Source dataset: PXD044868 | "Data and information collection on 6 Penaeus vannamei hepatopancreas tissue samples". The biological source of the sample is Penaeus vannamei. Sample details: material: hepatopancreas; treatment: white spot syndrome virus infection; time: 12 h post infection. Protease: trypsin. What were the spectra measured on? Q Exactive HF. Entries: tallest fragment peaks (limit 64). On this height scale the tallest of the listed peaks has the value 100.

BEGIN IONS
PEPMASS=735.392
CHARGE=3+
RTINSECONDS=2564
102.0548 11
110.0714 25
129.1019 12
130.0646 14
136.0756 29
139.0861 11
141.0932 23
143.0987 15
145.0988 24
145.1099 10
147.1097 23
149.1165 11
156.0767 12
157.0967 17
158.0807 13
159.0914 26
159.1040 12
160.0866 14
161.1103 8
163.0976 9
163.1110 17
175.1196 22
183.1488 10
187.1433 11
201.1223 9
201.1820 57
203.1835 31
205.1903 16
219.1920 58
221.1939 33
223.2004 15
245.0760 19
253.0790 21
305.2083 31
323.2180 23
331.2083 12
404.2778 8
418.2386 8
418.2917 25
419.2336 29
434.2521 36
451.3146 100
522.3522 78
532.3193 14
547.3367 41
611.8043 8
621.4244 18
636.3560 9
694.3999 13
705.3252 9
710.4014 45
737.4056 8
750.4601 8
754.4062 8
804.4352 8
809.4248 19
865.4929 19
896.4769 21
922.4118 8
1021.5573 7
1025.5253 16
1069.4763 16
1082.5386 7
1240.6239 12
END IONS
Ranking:
1. [iTRAQ8plex]-EIYWEGTGVDEVAK[iTRAQ8plex], almost certain
Modified residues: an iTRAQ 8-plex tag on the N-terminus and an iTRAQ 8-plex tag on K14
Share of listed intensity explained: 38%
Bond coverage: 12 of 13
Protein match: GDP-mannose 4,6-dehydratase (C7M84_015328, A0A3R7M410)
Organism: Penaeus vannamei
Precursor neutral mass: 2203.154 Da
Peaks accounted for:
mz,ion
102.05,immonium E
136.08,immonium Y
159.09,immonium W
305.21,whole tag
434.25,b_1
451.31,y_1
522.35,y_2
547.34,b_2
621.42,y_3
710.40,b_3
750.46,y_4
865.49,y_5
896.48,b_4
1025.53,b_5
1082.54,b_6
1240.62,b_8